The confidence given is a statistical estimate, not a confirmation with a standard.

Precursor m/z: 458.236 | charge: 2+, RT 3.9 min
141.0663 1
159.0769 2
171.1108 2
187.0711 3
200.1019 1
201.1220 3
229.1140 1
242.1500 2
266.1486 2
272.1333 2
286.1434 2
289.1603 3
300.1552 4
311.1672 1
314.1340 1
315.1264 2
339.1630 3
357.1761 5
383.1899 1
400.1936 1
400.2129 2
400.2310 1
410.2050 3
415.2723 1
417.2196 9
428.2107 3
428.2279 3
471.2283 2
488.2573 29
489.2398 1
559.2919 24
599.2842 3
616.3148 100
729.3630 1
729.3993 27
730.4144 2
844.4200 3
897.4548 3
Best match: ADLGAAQNR (99%)
Modifications: none
Formula: C36H62N14O14
Calculated mass: 914.4570 Da
Bonds covered: 7 of 8
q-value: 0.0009
Neutral mass: 914.457 Da
Assigned peaks:
141.0663 1 ?
159.0769 2 a2+
171.1108 2 LG internal
187.0711 3 b2+
200.1019 1 AQ internal
201.1220 3 ?
229.1140 1 ?
242.1500 2 LGA internal
266.1486 2 ?
272.1333 2 y2-NH3+
286.1434 2 ?
289.1603 3 y2+
300.1552 4 b3+
311.1672 1 ?
314.1340 1 ?
315.1264 2 ?
339.1630 3 b4-H2O+
357.1761 5 b4+
383.1899 1 ?
400.1936 1 y3-NH3+
400.2129 2 ?
400.2310 1 ?
410.2050 3 b5-H2O+
415.2723 1 ?
417.2196 9 y3+
428.2107 3 b5+
428.2279 3 ?
471.2283 2 y4-NH3+
488.2573 29 y4+
489.2398 1 ?
559.2919 24 y5+
599.2842 3 y6-NH3+
616.3148 100 y6+
729.3630 1 ?
729.3993 27 y7+
730.4144 2 ?
844.4200 3 y8+
897.4548 3 ?

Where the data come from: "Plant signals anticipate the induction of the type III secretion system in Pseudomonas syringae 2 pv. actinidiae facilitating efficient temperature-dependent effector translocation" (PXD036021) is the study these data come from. Derived from Pseudomonas syringae. The protein sample was treated with trypsin for digestion. The peptides were measured on TripleTOF 5600.